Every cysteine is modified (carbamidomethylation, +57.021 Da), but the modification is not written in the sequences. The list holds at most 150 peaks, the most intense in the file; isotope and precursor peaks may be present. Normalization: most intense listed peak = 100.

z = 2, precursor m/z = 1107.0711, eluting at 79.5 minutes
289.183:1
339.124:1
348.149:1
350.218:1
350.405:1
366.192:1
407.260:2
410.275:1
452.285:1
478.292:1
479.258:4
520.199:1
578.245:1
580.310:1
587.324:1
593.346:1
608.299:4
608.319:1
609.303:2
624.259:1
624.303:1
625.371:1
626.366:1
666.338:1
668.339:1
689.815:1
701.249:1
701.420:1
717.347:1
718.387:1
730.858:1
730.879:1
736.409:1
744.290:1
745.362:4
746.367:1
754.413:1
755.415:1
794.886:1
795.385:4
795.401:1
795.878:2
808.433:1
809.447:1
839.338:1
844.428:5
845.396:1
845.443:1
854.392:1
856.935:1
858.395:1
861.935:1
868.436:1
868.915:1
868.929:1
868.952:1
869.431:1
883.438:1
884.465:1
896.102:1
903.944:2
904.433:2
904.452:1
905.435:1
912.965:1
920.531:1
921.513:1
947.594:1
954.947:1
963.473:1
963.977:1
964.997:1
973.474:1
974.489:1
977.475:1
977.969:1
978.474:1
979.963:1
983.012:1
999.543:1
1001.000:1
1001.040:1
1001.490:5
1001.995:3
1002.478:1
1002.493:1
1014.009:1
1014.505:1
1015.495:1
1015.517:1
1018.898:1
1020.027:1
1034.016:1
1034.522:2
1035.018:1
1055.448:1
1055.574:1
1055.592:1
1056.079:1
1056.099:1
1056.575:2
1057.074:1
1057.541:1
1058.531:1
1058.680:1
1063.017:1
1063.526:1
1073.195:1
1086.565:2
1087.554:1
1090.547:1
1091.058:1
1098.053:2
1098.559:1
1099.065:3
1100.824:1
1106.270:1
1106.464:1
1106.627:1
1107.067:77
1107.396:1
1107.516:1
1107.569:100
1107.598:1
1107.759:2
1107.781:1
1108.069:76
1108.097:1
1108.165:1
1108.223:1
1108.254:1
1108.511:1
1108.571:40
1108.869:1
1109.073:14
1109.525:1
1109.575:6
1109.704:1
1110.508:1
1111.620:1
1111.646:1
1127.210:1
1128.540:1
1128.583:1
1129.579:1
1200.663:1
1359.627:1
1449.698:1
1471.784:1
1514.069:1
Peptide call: VLHEEHVELLMEEFAFLK, confident, 99%
Elemental formula: C103H157N23O29S | Theoretical neutral mass: 2212.1238 Da | Error: +1.7 ppm | Matched intensity: 48% | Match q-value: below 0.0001 | Source protein: Biliverdin reductase A (BLVRA, P53004) | Location: 120-137 | Taxon: Homo sapiens
Ions assigned: b3 350.218, y3 407.260, b4 479.258, a5 580.310, b5 608.299, b5+i 609.303, y5 625.371, y6-H2O 736.409, b6 745.362, b6+i 746.367, y6 754.413, b13²⁺ 794.886, b7 844.428, b14²⁺ 868.436, b15²⁺ 903.944, b15²⁺+i 904.452, b8 973.474, b16²⁺ 977.475, b16²⁺+i 977.969, b16²⁺+2i 978.474, y16²⁺ 1001.000, b17²⁺ 1034.016, y17²⁺ 1057.541, b9 1086.565, precursor-H2O²⁺ 1098.053, precursor-H2O²⁺+i 1098.559, precursor²⁺ 1107.067, precursor²⁺+i 1107.569

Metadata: The sample was taken from Homo sapiens. Sample details: material: esophagogastric junction tissue. Proteins were proteolysed with trypsin. Instrument: autoflex.